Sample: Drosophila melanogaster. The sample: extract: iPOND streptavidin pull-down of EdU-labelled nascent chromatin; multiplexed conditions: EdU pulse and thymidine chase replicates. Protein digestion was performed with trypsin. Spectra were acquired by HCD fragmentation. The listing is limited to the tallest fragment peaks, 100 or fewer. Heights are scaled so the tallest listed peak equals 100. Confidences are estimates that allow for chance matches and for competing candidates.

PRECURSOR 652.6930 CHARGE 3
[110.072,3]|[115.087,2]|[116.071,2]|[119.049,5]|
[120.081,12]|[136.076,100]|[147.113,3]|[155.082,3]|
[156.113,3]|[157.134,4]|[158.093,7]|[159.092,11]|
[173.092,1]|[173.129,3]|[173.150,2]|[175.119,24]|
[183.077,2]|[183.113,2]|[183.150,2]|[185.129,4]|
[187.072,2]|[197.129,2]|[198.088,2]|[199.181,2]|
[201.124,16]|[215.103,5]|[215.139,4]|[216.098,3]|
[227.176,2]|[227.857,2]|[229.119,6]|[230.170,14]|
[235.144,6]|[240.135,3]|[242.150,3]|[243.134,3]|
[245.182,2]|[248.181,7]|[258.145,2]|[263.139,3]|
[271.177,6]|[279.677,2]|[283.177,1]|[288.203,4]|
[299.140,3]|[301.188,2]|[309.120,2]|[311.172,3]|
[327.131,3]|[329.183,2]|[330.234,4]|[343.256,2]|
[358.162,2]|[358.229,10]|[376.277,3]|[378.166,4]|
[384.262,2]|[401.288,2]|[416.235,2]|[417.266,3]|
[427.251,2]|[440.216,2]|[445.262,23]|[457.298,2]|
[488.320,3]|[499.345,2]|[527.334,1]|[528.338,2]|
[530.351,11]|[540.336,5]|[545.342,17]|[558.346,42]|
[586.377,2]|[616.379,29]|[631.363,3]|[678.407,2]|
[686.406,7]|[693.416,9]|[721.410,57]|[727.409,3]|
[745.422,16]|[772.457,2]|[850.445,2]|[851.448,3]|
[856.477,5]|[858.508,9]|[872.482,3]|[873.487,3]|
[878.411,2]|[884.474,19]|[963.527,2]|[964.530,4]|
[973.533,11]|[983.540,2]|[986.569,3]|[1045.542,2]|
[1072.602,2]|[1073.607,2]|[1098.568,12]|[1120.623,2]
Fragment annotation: 175.119 (y1); 288.203 (y2); 401.288 (y3); 488.320 (y4); 545.342 (y5); 616.379 (y6); 745.422 (y7); 858.508 (y8); 973.533 (y9); 1072.602 (y10); 358.229 (b1); 445.262 (b2); 558.346 (b3); 721.410 (b4); 884.474 (b5); 983.540 (b6); 1098.568 (b7); 158.093 (y1-NH3); 271.177 (y2-NH3); 384.262 (y3-NH3); 527.334 (y5-H2O); 727.409 (y7-H2O); 427.251 (b2-H2O); 540.336 (b3-H2O); 330.234 (a1); 417.266 (a2); 530.351 (a3); 693.416 (a4); 856.477 (a5); 173.129 (int(SL-CO)); 183.113 (int(SL-H2O)); 198.088 (int(AGS-H2O)); 199.181 (int(LL-CO)); 201.124 (int(SL)); 215.103 (int(VD)); 215.139 (int(LE-CO)); 216.098 (int(AGS)); 227.176 (int(LL)); 229.119 (int(DL)); 235.144 (int(YV-CO)); 240.135 (int(GSL-H2O)); 243.134 (int(LE)); 258.145 (int(GSL)); 263.139 (int(YV)); 329.183 (int(AGSL)); 358.162 (int(DLE)); 378.166 (int(YVD)); 440.216 (int(LYY)); 136.076 (imm. Y); 230.170 (intact tag); 1073.607 (y10 iso1)
Best match: (tmt)-QSLYYVDLEAGSLLR
P(correct): 99%
Calculated mass: 1955.0567 Da; Error: +0.2 ppm; Intensity explained: 78%; Backbone bonds with an ion: 14 of 14; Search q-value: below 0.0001; Precursor neutral mass: 1955.057 Da